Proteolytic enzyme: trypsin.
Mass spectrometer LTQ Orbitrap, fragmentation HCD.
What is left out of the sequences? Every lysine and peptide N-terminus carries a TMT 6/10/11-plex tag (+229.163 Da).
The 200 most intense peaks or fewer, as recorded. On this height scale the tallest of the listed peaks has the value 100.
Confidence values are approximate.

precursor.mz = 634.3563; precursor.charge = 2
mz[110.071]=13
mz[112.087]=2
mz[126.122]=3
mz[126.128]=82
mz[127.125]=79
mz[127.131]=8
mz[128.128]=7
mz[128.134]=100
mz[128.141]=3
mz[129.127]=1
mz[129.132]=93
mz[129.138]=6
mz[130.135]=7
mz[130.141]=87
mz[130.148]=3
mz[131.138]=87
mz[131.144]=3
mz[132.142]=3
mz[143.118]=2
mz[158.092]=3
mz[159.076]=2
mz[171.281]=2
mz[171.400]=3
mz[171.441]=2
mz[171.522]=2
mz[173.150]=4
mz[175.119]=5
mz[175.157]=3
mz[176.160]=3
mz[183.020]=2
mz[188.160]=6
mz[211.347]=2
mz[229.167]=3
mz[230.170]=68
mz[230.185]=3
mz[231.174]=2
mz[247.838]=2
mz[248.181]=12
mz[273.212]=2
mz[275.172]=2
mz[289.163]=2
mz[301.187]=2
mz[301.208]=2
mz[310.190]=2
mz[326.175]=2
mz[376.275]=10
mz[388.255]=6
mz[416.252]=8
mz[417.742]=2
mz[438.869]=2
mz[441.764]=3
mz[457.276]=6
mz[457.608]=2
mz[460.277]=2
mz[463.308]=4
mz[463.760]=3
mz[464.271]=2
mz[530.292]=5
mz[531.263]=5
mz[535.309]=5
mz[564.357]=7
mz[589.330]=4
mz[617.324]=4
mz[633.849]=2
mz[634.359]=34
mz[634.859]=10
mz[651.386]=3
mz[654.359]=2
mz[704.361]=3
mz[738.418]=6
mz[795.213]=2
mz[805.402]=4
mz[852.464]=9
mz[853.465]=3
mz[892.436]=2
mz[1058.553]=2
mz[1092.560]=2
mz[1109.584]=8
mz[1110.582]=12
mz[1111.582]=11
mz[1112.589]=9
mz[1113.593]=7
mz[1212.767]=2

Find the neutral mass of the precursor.
1266.698 Da, found by subtracting 1.00728 from the m/z and multiplying the difference by 2.

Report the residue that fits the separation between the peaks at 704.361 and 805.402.
Between the peaks lies a gap of 101.041, matching threonine (T), for which the residue mass is 101.048.

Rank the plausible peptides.
WNSSTSK
P(correct): 99%

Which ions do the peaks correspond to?
126.122: reporter ion, 126.128: reporter ion, 127.125: reporter ion, 127.131: reporter ion, 128.128: reporter ion, 128.134: reporter ion, 128.141: reporter ion, 129.127: reporter ion, 129.132: reporter ion, 129.138: reporter ion, 130.135: reporter ion, 130.141: reporter ion, 130.148: reporter ion, 131.138: reporter ion, 131.144: reporter ion, 132.142: reporter ion isotope, 230.170: intact tag, 231.174: intact tag isotope, 376.275: y1, 388.255: a1, 416.252: b1, 463.308: y2, 530.292: b2, 564.357: y3, 589.330: a3, 617.324: b3, 634.359: precursor^2, 634.859: precursor^2 isotope, 651.386: y4, 704.361: b4, 738.418: y5, 805.402: b5, 852.464: y6, 853.465: y6 isotope, 892.436: b6

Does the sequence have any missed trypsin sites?
No missed sites.

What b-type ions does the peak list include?
b1, b2, b3, b4, b5 and b6.

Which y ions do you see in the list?
y1, y2, y3, y4, y5 and y6.